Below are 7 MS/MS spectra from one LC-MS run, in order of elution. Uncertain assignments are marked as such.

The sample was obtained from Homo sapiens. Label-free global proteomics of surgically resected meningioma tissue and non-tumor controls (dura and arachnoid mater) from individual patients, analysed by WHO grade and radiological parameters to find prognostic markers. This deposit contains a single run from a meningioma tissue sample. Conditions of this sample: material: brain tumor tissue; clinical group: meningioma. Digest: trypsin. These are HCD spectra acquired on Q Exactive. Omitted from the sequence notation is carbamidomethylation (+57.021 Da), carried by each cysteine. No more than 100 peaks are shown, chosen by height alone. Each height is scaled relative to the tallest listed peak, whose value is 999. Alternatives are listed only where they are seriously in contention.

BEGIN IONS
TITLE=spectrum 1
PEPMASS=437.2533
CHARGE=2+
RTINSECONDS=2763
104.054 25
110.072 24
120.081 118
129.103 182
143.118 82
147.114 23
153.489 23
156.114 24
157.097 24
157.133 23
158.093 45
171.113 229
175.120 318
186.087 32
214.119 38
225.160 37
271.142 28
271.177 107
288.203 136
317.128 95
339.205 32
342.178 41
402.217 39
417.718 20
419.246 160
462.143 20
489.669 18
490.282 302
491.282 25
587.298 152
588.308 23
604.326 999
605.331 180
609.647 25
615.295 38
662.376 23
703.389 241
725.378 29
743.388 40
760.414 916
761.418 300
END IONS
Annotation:
immonium M 104.054
int. GV-CO 129.103
a2 143.118
int. GV 157.097
y1-NH3 158.093
b2 171.113
y1 175.120
int. NA 186.087
int. VN 214.119
int. GVN 271.142
y2-NH3 271.177
y2 288.203
int. NAM 317.128
int. GVNA 342.178
y3-NH3 402.217
y3 419.246
y4 490.282
y4 M+1 491.282
y5-NH3 587.298
y5 604.326
y5 M+1 605.331
y6 703.389
y7-NH3 743.388
y7 760.414
y7 M+1 761.418
Assignment: LGVNAMLR
ID confidence: secure, 99%

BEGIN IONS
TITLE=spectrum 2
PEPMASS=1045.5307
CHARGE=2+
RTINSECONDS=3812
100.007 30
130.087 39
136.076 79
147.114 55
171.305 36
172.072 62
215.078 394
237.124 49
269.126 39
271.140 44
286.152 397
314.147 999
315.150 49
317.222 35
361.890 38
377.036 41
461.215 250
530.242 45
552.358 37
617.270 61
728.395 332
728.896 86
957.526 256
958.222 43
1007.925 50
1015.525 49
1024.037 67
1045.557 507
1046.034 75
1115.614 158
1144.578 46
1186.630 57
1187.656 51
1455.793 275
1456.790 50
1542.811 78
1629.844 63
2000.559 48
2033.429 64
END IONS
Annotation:
y1-NH3 130.087
y1 147.114
b2 215.078
a3 286.152
b3 314.147
b3 M+1 315.150
y3 317.222
b4 461.215
b5-H2O 530.242
b6-H2O 617.270
y15^2 728.395
y15^2 M+1 728.896
y9 957.526
y11 1115.614
y12 1186.630
y15 1455.793
y15 M+1 1456.790
y16 1542.811
y17 1629.844
Assignment: [Carbamyl]-GNVFSSPTAAGTPNKETAGLK
ID confidence: probable, 85%
Other contenders: another sequence or form [outside chance, 15%]

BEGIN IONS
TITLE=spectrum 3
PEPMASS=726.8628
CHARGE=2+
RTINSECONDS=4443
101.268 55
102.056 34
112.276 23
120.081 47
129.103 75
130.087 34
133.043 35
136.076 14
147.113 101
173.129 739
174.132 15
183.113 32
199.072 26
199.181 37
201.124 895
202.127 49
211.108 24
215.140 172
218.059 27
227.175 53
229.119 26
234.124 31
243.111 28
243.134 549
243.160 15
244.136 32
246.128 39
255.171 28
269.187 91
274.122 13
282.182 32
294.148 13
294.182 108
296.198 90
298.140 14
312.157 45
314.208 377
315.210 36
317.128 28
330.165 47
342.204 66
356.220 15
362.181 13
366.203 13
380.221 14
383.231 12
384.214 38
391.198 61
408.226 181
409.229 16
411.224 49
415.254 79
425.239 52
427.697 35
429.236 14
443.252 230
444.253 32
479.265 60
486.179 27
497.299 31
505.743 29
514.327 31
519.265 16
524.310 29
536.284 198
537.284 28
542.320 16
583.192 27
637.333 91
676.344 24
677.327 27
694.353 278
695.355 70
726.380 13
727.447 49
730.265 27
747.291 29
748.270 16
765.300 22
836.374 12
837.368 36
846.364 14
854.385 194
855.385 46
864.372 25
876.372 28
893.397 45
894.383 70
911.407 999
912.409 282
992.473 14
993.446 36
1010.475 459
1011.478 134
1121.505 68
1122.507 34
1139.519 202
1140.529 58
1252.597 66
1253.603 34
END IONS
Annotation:
immonium E 102.056
immonium F 120.081
y1-H2O 129.103
y1-NH3 130.087
immonium C(cam) 133.043
y1 147.113
a2 173.129
a2 M+1 174.132
b2-H2O 183.113
int. LL-CO 199.181
b2 201.124
b2 M+1 202.127
int. EV-H2O 211.108
int. LE-CO 215.140
int. GC 218.059
int. LL 227.175
int. EV 229.119
int. GAN 243.111
int. LE 243.134
int. LE M+1 244.136
y2 294.182
b3-H2O 296.198
b3 314.208
b3 M+1 315.210
int. VGC 317.128
int. LEV 342.204
int. LLE 356.220
y3-NH3 391.198
y3 408.226
y3 M+1 409.229
a4 415.254
b4-H2O 425.239
y8^2 427.697
b4 443.252
b4 M+1 444.253
y4 479.265
y10^2 505.743
a5 514.327
b5-H2O 524.310
y5 536.284
y5 M+1 537.284
b5 542.320
y6 637.333
y7-H2O 676.344
y7-NH3 677.327
y7 694.353
y7 M+1 695.355
y8-H2O 836.374
y8 854.385
y8 M+1 855.385
y9-H2O 893.397
y9-NH3 894.383
y9 911.407
y9 M+1 912.409
y10-H2O 992.473
y10-NH3 993.446
y10 1010.475
y10 M+1 1011.478
y11-H2O 1121.505
y11-H2O M+1 1122.507
y11 1139.519
y11 M+1 1140.529
y12 1252.597
y12 M+1 1253.603
Assignment: SLLEVGCGTGANFK
ID confidence: secure, 99%

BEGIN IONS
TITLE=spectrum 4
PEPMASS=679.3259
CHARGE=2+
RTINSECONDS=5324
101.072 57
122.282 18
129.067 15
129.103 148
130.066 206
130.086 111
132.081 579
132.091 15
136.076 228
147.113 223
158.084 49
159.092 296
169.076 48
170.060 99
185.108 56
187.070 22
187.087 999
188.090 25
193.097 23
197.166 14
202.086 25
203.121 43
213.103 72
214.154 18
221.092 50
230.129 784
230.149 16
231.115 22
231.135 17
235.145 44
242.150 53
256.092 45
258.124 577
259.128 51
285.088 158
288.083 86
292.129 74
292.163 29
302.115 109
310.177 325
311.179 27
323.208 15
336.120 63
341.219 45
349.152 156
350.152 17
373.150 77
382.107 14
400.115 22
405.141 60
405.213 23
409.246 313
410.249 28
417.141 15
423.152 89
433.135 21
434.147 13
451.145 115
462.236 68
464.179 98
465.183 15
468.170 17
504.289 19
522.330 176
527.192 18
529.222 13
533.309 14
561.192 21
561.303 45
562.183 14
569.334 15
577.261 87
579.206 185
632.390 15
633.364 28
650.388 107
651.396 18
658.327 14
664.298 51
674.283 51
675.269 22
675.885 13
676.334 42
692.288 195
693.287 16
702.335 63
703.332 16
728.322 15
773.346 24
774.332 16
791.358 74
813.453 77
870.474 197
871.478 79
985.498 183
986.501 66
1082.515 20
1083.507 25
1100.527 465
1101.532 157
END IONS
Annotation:
immonium Q 101.072
y1-H2O 129.103
y1-NH3 130.086
immonium Y 136.076
y1 147.113
immonium W 159.092
int. GY-CO 193.097
int. QI-CO 214.154
int. GY 221.092
a2 230.129
a2 M+1 231.135
int. QI 242.150
b2 258.124
b2 M+1 259.128
int. DDG 288.083
int. YQ 292.129
int. WD 302.115
y2 310.177
y2 M+1 311.179
int. DGY 336.120
int. QIV 341.219
int. GYQ 349.152
int. GYQ M+1 350.152
b3 373.150
int. YQI 405.213
y3 409.246
y3 M+1 410.249
int. WDD 417.141
int. DDGY 451.145
int. GYQI 462.236
int. DGYQ 464.179
int. DGYQ M+1 465.183
y4 522.330
b5-H2O 527.192
y5-NH3 633.364
y5 650.388
y5 M+1 651.396
y6 813.453
y7 870.474
y7 M+1 871.478
y8 985.498
y8 M+1 986.501
y9-H2O 1082.515
y9-NH3 1083.507
y9 1100.527
y9 M+1 1101.532
Assignment: AWDDGYQIVYK
ID confidence: secure, 99%

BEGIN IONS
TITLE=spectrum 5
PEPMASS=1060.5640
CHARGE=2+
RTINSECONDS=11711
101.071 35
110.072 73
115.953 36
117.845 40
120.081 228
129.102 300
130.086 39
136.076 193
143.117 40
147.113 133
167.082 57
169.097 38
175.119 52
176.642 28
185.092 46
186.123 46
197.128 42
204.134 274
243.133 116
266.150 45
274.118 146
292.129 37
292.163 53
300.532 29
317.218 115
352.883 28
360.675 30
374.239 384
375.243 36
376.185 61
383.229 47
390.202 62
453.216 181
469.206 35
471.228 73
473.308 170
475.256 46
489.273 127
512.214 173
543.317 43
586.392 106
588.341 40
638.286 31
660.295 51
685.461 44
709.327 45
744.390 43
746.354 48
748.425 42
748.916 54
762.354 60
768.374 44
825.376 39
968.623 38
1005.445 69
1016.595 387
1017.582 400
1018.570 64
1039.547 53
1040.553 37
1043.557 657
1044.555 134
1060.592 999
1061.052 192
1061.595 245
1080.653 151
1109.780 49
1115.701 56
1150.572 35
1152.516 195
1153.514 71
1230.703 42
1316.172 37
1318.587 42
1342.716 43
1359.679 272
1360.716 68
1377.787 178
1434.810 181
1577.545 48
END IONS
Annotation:
immonium Q 101.071
immonium H 110.072
immonium F 120.081
y1-H2O 129.102
y1-NH3 130.086
immonium Y 136.076
y1 147.113
y2-H2O 186.123
y2 204.134
b2-H2O 274.118
b2 292.129
y3 317.218
y4 374.239
y4 M+1 375.243
int. PSVV 383.229
y5 473.308
b4 512.214
y6 586.392
b11-NH3^2 660.295
y7 685.461
b12-H2O^2 709.327
y14^2 748.425
b6 762.354
y10 968.623
b8 1005.445
b9 1152.516
b9 M+1 1153.514
y12 1230.703
b11-H2O 1318.587
Assignment: [Carbamyl]-TFYGLHQDFPSVVLVGLGK
ID confidence: probable, 90%

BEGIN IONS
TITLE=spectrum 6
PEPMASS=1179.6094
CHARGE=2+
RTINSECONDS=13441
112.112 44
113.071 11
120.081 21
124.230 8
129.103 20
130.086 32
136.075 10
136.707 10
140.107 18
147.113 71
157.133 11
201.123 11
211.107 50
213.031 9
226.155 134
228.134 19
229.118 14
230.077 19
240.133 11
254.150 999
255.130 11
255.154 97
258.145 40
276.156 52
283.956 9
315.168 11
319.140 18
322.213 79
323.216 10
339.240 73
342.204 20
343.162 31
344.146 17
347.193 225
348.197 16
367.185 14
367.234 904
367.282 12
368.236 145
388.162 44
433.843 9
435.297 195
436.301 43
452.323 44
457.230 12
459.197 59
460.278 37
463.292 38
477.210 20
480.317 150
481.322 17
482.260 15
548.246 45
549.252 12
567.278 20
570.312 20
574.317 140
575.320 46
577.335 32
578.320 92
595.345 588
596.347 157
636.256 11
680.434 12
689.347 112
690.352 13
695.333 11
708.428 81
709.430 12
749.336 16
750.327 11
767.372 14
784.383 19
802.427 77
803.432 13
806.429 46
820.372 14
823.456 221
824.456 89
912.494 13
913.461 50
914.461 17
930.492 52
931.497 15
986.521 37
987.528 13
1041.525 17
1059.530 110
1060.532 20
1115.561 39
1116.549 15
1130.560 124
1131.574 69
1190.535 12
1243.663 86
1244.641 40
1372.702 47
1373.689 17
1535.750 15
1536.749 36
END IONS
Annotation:
a1 112.112
y1-H2O 129.103
y1-NH3 130.086
immonium Y 136.075
b1 140.107
y1 147.113
int. LD-CO 201.123
a2 226.155
int. NL 228.134
int. LD 229.118
int. DN 230.077
b2 254.150
b2 M+1 255.154
y2-H2O 258.145
y2 276.156
a3 339.240
int. LLD 342.204
int. LDN 343.162
int. DLD 344.146
y3 347.193
y3 M+1 348.197
b3 367.234
b3 M+1 368.236
a4 452.323
int. LDLD 457.230
y4 460.278
b4-NH3 463.292
b4 480.317
b4 M+1 481.322
y5 574.317
y5 M+1 575.320
b5-H2O 577.335
b5-NH3 578.320
b5 595.345
b5 M+1 596.347
a6 680.434
y6 689.347
y6 M+1 690.352
b6 708.428
b6 M+1 709.430
y7 802.427
y7 M+1 803.432
b7-NH3 806.429
b7 823.456
b7 M+1 824.456
y8-NH3 913.461
y8-NH3 M+1 914.461
y8 930.492
y8 M+1 931.497
b8 986.521
b8 M+1 987.528
y9-H2O 1041.525
y9 1059.530
y9 M+1 1060.532
b9 1115.561
y10 1130.560
y11 1243.663
y12 1372.702
y13 1535.750
Assignment: [Delta:H(2)C(2)]-LNLLDLDYELAEQLDNIAEK
ID confidence: probable, 85%
Other contenders: another sequence or form [outside chance, 15%]

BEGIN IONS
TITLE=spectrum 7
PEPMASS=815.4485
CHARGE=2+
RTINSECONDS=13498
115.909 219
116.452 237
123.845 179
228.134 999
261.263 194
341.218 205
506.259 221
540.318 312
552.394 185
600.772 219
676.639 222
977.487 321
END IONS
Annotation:
b2 228.134
b3 341.218
y4 506.259
b5 540.318
y8 977.487
Assignment: [Carbamyl]-ALLQAILQTEDMLK
ID confidence: uncertain, 40%
Other contenders: another sequence or form [uncertain, 60%]